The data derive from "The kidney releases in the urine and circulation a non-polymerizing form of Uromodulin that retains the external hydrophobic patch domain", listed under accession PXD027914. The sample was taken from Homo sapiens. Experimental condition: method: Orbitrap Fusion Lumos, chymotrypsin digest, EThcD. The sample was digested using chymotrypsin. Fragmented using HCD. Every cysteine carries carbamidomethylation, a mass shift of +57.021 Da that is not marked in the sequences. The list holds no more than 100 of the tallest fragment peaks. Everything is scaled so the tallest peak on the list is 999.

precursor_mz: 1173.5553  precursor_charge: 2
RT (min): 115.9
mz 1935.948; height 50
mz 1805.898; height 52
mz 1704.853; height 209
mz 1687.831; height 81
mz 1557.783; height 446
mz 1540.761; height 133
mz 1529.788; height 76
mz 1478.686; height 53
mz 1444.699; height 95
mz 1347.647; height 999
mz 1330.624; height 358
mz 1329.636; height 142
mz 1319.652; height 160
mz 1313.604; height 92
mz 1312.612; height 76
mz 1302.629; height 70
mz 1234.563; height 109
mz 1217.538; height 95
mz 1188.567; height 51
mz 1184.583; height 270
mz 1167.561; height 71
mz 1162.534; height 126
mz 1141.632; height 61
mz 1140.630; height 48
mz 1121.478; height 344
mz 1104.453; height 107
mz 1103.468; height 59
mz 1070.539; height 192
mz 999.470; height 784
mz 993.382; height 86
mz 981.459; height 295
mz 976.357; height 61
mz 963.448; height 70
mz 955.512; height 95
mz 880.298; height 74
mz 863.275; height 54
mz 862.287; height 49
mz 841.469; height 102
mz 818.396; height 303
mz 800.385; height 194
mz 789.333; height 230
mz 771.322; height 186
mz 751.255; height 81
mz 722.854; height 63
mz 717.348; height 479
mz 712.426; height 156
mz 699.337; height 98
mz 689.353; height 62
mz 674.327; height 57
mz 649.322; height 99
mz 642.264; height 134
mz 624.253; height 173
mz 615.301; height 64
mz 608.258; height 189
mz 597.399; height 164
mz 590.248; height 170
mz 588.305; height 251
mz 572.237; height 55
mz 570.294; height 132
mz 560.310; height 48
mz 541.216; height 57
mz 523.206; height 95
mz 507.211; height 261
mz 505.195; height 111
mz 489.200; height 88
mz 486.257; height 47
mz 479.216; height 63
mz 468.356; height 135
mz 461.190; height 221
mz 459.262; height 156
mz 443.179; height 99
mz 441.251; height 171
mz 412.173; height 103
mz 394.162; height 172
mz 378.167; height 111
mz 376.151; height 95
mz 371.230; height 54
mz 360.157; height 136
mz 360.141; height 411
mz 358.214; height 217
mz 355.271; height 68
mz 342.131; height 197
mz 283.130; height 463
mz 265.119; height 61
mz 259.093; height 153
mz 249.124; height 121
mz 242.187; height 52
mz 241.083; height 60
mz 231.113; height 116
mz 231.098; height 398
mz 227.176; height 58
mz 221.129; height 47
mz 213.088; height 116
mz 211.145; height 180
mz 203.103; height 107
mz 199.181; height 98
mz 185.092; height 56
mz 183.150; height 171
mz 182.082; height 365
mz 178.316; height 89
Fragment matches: [(182.082, "y1"), (283.130, "y2"), (412.173, "y3"), (541.216, "y4"), (642.264, "y5"), (789.333, "y6"), (999.470, "y8"), (1162.534, "y9"), (227.176, "b2"), (355.271, "b3"), (468.356, "b4"), (597.399, "b5"), (712.426, "b6"), (841.469, "b7"), (955.512, "b8"), (1070.539, "b9"), (1184.583, "b10"), (1347.647, "b11"), (674.327, "b11++"), (1444.699, "b12"), (722.854, "b12++"), (1557.783, "b13"), (1704.853, "b14"), (1805.898, "b15"), (265.119, "y2-H2O"), (394.162, "y3-H2O"), (523.206, "y4-H2O"), (624.253, "y5-H2O"), (771.322, "y6-H2O"), (981.459, "y8-H2O"), (1167.561, "b10-NH3"), (1329.636, "b11-H2O"), (1330.624, "b11-NH3"), (1540.761, "b13-NH3"), (1687.831, "b14-NH3"), (199.181, "a2"), (1319.652, "a11"), (1529.788, "a13"), (183.150, "internal PI-CO"), (203.103, "internal TE-CO"), (211.145, "internal PI"), (213.088, "internal TE-H2O"), (221.129, "internal FT-CO"), (231.098, "internal TE"), (231.113, "internal FT-H2O"), (241.083, "internal EE-H2O"), (242.187, "internal IK"), (249.124, "internal FT"), (259.093, "internal EE"), (342.131, "internal TEE-H2O"), (358.214, "internal PIF"), (360.141, "internal TEE"), (360.157, "internal FTE-H2O"), (371.230, "internal KIE"), (378.167, "internal FTE"), (459.262, "internal PIFT"), (461.190, "internal TEET"), (486.257, "internal KIED"), (507.211, "internal FTEE"), (588.305, "internal PIFTE"), (717.348, "internal PIFTEE")]
Best match: IIKIEDENDNYPIFTEETY
Estimated confidence: 0.99
Other possibilities: none
Mods: none
Bonds covered: 17 of 18
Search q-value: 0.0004
Protein: Desmocollin-2 (DSC2, Q02487)
Protein positions: 230-248
Organism: Homo sapiens
Precursor neutral mass: 2345.096 Da